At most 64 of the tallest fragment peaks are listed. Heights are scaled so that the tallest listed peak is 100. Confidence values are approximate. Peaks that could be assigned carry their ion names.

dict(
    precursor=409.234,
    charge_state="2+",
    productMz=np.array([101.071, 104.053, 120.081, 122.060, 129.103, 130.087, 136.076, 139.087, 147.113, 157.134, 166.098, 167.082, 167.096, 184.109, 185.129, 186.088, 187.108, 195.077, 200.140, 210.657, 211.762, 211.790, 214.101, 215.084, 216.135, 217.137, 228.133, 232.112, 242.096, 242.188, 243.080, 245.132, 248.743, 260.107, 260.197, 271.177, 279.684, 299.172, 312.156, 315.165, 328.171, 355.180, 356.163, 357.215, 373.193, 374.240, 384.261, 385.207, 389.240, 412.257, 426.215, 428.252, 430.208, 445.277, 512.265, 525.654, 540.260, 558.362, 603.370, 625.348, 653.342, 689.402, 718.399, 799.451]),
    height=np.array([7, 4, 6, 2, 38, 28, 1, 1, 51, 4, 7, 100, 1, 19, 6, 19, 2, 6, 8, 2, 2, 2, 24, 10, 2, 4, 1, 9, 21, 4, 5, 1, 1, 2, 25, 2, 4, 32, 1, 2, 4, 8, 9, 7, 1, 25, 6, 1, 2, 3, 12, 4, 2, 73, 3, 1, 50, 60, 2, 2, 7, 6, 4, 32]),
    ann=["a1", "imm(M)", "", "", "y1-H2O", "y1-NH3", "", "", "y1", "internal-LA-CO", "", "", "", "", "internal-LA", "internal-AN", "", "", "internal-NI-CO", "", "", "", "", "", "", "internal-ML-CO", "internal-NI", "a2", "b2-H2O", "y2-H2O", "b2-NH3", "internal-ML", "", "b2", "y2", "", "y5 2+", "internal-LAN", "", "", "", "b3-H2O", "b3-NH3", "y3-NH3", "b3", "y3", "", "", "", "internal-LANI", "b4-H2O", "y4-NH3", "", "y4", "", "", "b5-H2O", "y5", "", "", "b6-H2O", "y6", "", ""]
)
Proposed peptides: {"QMLANIK": "99%"}
Modified residues: none; Molecular formula: C35H64N10O10S; Bonds covered: 6 of 6; Protein match: Large ribosomal subunit protein bL35 (rpmI, P55874); Position in protein: 60-66; Neutral mass: 816.453 Da; Residues the ladder does not order: none

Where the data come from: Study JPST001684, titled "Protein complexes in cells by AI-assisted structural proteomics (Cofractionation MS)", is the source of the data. The sample derives from Bacillus subtilis subsp. subtilis str. 168. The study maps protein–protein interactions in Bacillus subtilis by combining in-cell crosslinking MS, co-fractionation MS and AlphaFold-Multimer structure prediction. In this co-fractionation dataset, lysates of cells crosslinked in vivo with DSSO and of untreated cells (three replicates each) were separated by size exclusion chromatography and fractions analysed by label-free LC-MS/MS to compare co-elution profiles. Sample details: strain: 168. Protease used: trypsin. Instrument | Q Exactive.